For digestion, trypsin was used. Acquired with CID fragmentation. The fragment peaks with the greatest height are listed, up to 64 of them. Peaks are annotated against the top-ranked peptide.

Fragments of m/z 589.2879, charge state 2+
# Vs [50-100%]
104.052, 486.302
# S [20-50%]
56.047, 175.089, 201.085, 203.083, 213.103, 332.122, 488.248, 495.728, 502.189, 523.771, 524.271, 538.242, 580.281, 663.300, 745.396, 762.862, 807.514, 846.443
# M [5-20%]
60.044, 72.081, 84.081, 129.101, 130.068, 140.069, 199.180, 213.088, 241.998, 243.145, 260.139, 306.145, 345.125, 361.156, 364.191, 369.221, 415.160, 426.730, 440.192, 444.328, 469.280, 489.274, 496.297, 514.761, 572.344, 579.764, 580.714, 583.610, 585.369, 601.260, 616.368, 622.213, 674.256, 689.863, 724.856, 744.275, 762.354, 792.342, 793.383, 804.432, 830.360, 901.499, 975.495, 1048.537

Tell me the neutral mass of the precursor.
Evaluating 2 × (m/z − 1.00728) gives 1176.561 Da.

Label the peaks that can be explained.
486.302 -> y4 | 104.052 -> imm M | 203.083 -> b2 | 580.281 -> prec-H2O²⁺ | 332.122 -> b3 | 745.396 -> y6 | 488.248 -> y8²⁺ | 175.089 -> a2 | 846.443 -> y7 | 201.085 -> AE internal | 523.771 -> y9²⁺ | 72.081 -> imm V | 975.495 -> y8 | 514.761 -> y9-H2O²⁺ | 469.280 -> y4-NH3 | 585.369 -> y5 | 674.256 -> b6-H2O | 415.160 -> b4-H2O

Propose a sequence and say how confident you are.
  MAETC(cam)VPTLR (confidence 0.99)

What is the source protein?
Uromodulin (UMOD, F7BN45), residues 215 to 224.

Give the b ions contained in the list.
b2 and b3.

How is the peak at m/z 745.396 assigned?
You are looking at y6 at m/z 745.396, which corresponds to the last 6 residues (CVPTLR), charge 1+.

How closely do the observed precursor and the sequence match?
Against the calculated m/z of 589.2888, the error is -1.6 ppm.